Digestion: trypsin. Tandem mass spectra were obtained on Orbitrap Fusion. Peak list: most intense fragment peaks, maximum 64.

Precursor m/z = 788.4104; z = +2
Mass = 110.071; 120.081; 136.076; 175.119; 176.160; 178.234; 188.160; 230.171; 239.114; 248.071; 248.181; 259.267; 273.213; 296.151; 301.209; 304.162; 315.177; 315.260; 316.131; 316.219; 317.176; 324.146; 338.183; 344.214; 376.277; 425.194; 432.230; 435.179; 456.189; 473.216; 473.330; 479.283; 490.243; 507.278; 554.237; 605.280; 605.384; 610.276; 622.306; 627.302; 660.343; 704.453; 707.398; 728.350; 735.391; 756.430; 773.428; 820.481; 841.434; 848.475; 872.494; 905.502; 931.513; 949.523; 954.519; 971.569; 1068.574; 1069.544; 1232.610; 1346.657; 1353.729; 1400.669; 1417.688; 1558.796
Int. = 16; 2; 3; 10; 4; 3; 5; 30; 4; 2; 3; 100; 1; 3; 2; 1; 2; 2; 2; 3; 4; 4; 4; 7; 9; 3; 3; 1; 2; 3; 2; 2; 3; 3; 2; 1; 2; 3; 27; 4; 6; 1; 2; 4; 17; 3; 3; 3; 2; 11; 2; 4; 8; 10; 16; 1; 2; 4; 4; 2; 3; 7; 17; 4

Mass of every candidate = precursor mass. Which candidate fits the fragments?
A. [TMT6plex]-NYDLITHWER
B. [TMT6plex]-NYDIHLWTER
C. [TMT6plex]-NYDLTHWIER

Which one? A, [TMT6plex]-NYDLITHWER. b and y ions matched: 15 for A, 10 for B and 10 for C.

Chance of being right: 0.99
Ions assigned: 110.071 = immonium H; 136.076 = immonium Y; 175.119 = y1+; 230.171 = whole tag; 304.162 = y2+; 316.219 = a1+; 344.214 = b1+; 425.194 = internal THW; 473.216 = y3-NH3+; 479.283 = a2+; 490.243 = y3+; 507.278 = b2+; 554.237 = internal THWE; 605.280 = b3-NH3+; 610.276 = y4-NH3+; 622.306 = b3+; 627.302 = y4+; 707.398 = a4+; 728.350 = y5+; 735.391 = b4+; 820.481 = a5+; 841.434 = y6+; 848.475 = b5+; 931.513 = b6-H2O+; 949.523 = b6+; 954.519 = y7+; 1068.574 = b7-H2O+; 1069.544 = y8+; 1232.610 = y9+